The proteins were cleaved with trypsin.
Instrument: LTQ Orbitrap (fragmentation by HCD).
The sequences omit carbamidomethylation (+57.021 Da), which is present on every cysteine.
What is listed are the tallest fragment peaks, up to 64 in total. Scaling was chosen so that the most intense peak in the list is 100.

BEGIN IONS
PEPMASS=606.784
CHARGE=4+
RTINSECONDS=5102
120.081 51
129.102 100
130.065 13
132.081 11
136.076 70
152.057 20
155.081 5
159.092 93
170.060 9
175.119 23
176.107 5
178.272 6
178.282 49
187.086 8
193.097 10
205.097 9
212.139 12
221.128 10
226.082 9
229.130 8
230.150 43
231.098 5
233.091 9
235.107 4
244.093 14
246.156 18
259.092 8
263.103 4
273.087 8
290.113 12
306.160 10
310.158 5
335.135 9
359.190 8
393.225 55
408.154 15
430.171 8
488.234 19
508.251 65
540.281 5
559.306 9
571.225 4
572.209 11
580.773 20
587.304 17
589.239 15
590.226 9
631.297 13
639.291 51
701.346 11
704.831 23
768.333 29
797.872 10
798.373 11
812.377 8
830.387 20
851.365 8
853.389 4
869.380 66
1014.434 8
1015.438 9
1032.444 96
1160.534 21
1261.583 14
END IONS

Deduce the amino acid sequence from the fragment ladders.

Neutral precursor mass: 2423.107 Da, from m/z 606.784 at charge 4+.

Reading the y ions from the C-terminus, with water plus a proton (19.018) as the start:
y1 175.119: +156.101 = R
y2 246.156: +71.037 = A
y3 393.225: +147.069 = F
y4 508.251: +115.026 = D
y5 639.291: +131.040 = M
y6 768.333: +129.042 = E
y7 869.380: +101.047 = T
y8 1032.444: +163.064 = Y
y9 1160.534: +128.090 = K
y10 1261.583: +101.049 = T
Difference between MH+ and the last y ion: 1162.53 = a stretch of undetermined residues

The b ladder begins at 1.007 (a proton) and is read from the N-terminus:
b2 230.150: +229.143 = a gap that may be K + T (this step gives no order)
b3 359.190: +129.040 = E
b4 488.234: +129.044 = E
b5 587.304: +99.070 = V
b6 701.346: +114.042 = N
b7 830.387: +129.041 = E

Across the two ladders, b 830.387 to the complement of y 1261.583: 333.15 = a gap that may be F + W (this step gives no order)

So far the sequence reads <gap 229.143>EEVNE<gap 333.15>TKYTEMDFAR, with masses in place of the unread parts.

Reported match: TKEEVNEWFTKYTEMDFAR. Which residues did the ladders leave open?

229.143: TK, 229.143 by calculation
333.15: WF, 333.148 by calculation
The whole peptide comes to 2423.110 Da, against 2423.107 measured.

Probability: 99%
Assignments:
* 120.081 = immonium F
* 136.076 = immonium Y
* 159.092 = immonium W
* 175.119 = y1
* 212.139 = b2-H2O
* 226.082 = int NE-H2O
* 229.130 = y2-NH3
* 230.150 = b2
* 231.098 = int TE
* 235.107 = int DF-CO
* 244.093 = int NE
* 246.156 = y2
* 259.092 = int EE
* 263.103 = int DF
* 359.190 = b3
* 393.225 = y3
* 430.171 = int NEW
* 488.234 = b4
* 508.251 = y4
* 540.281 = int FTKY
* 559.306 = a5
* 580.773 = y9++
* 587.304 = b5
* 631.297 = y10++
* 639.291 = y5
* 701.346 = b6
* 704.831 = y11++
* 768.333 = y6
* 797.872 = y12++
* 798.373 = y12++ isotope
* 812.377 = b7-H2O
* 830.387 = b7
* 851.365 = y7-H2O
* 853.389 = y13-H2O++
* 869.380 = y7
* 1014.434 = y8-H2O
* 1015.438 = y8-H2O isotope
* 1032.444 = y8
* 1160.534 = y9
* 1261.583 = y10